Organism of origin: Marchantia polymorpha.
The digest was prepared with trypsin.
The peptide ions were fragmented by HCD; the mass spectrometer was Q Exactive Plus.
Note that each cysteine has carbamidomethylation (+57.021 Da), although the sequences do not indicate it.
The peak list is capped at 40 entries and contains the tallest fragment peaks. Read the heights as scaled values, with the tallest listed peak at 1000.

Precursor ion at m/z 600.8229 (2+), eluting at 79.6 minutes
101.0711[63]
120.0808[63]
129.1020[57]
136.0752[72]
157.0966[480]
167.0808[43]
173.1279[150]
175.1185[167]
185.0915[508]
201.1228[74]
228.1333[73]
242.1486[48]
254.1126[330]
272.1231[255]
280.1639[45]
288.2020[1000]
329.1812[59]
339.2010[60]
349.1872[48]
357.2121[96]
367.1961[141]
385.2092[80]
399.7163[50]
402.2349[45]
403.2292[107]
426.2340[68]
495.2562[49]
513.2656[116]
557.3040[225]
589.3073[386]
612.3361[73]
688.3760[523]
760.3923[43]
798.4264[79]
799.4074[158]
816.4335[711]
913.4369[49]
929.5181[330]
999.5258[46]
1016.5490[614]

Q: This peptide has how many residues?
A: The peptide has 10 residues.

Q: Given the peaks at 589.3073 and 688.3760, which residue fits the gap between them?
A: The peaks are 99.0687 apart, matching valine (V) with residue mass 99.0684.

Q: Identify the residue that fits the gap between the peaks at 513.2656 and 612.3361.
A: The interval measures 99.0705 and matches valine (V), residue mass 99.0684.

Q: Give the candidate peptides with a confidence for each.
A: SPSLQVWDLR [almost certain, 99%]

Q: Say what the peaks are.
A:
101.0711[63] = imm(Q)
120.0808[63] = none
129.1020[57] = none
136.0752[72] = none
157.0966[480] = a2
167.0808[43] = b2-H2O
173.1279[150] = internal SL-CO
175.1185[167] = y1
185.0915[508] = b2
201.1228[74] = internal SL
228.1333[73] = internal QV
242.1486[48] = internal LQ
254.1126[330] = b3-H2O
272.1231[255] = b3
280.1639[45] = none
288.2020[1000] = y2
329.1812[59] = internal SLQ
339.2010[60] = none
349.1872[48] = none
357.2121[96] = a4
367.1961[141] = b4-H2O
385.2092[80] = b4
399.7163[50] = y6-H2O++
402.2349[45] = none
403.2292[107] = y3
426.2340[68] = internal PSLQ
495.2562[49] = b5-H2O
513.2656[116] = b5
557.3040[225] = y9++
589.3073[386] = y4
612.3361[73] = b6
688.3760[523] = y5
760.3923[43] = none
798.4264[79] = none
799.4074[158] = y6-NH3
816.4335[711] = y6
913.4369[49] = b8
929.5181[330] = y7
999.5258[46] = y8-NH3
1016.5490[614] = y8